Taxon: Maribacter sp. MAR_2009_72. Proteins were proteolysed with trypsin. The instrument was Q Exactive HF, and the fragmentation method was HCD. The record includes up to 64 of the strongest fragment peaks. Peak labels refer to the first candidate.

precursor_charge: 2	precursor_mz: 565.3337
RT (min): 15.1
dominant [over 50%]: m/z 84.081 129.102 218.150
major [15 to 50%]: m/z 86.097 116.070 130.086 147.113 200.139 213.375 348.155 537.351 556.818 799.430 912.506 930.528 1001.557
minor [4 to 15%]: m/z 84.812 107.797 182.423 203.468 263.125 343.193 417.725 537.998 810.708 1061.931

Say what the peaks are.
147.113 -> y1, 218.150 -> y2, 930.528 -> y9, 1001.557 -> y10, 200.139 -> b2, 799.430 -> b8, 912.506 -> b9, 129.102 -> y1-H2O, 130.086 -> y1-NH3, 556.818 -> parent-NH3^2, 84.081 -> immonium K-NH3, 86.097 -> immonium L/I

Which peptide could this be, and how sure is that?
KATEQAVAIAK 99%

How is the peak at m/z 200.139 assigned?
That peak, m/z 200.139, is b2: the first 2 residues (KA), charge 1+.

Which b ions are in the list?
b2, b8 and b9.